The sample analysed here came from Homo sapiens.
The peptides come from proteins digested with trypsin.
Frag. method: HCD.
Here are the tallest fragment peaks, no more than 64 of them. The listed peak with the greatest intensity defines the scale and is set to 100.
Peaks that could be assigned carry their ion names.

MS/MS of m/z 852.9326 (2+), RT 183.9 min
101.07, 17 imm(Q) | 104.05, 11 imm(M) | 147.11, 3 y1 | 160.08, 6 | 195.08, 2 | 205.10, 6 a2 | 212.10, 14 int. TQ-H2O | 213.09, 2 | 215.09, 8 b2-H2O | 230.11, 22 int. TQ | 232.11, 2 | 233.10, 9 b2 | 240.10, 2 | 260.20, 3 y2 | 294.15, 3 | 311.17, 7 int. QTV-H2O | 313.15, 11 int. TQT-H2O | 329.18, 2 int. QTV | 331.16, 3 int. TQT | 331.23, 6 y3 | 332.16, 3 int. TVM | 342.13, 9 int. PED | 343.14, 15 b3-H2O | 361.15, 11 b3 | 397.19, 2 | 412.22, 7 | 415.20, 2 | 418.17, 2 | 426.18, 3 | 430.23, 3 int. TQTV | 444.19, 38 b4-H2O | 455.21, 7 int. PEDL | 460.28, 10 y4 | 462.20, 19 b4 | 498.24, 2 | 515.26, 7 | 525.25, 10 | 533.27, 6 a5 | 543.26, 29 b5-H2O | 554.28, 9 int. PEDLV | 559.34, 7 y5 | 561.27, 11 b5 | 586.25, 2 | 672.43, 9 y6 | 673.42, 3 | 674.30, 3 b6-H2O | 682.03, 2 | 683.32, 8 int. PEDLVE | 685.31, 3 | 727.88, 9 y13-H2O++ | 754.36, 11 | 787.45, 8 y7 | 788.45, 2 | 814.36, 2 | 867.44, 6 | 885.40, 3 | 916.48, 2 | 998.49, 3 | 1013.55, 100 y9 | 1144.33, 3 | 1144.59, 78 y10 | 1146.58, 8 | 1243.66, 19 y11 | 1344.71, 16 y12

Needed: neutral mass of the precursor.
1703.851 Da, found by subtracting 1.00728 from the m/z and multiplying the difference by 2.

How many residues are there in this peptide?
Residue count: 15.

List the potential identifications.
{"MTQTVMPEDLVEALK": "99%"}

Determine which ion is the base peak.
m/z: 1013.55 | Ion: y9 | Description: the last 9 residues (PEDLVEALK), charge 1+